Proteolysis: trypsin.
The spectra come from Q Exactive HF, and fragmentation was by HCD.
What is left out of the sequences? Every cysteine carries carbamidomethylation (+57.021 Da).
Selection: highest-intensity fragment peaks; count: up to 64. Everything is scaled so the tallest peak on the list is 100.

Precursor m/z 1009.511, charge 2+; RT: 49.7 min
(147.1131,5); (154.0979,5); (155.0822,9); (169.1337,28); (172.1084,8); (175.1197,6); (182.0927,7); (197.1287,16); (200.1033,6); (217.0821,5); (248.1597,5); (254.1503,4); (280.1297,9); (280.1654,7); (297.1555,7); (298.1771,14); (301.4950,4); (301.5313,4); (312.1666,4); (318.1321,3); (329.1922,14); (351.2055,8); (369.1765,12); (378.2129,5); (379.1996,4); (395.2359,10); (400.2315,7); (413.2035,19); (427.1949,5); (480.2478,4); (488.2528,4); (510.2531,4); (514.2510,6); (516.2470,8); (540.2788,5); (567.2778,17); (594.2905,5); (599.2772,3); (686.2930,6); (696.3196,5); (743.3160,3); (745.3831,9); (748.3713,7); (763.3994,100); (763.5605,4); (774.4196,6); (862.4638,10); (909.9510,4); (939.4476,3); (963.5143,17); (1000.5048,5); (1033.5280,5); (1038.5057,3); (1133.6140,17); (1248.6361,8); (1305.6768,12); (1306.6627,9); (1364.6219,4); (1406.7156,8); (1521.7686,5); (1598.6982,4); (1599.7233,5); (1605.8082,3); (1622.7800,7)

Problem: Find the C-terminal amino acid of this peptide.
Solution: Lysine (K)

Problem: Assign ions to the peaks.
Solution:
- y1, 147.1131
- y2, 248.1597
- y3, 395.2359
- y4, 510.2531
- y5, 567.2778
- y7, 763.3994
- y8, 862.4638
- y9, 963.5143
- y11, 1133.6140
- y12, 1248.6361
- y13, 1305.6768
- y14, 1406.7156
- y15, 1521.7686
- y16, 1622.7800
- y18++, 909.9510
- b2, 200.1033
- b3, 297.1555
- y7-H2O, 745.3831
- b2-H2O, 182.0927
- b3-NH3, 280.1297
- b4-H2O, 378.2129
- b4-NH3, 379.1996
- b5-NH3, 480.2478
- b6-H2O, 594.2905
- b7-NH3, 696.3196
- a2, 172.1084
- precursor-H2O++, 1000.5048
- int PV-CO, 169.1337
- int PV, 197.1287
- int TD, 217.0821
- int PVG, 254.1503
- int PVT-H2O, 280.1654
- int PVT, 298.1771
- int TDT, 318.1321
- int PVGD, 369.1765
- int PVTD, 413.2035
- int PVTDT, 514.2510
- int PVGDF, 516.2470

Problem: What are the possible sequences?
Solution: QAPVTDTGDGITVPVGDFTK
Estimated confidence: very high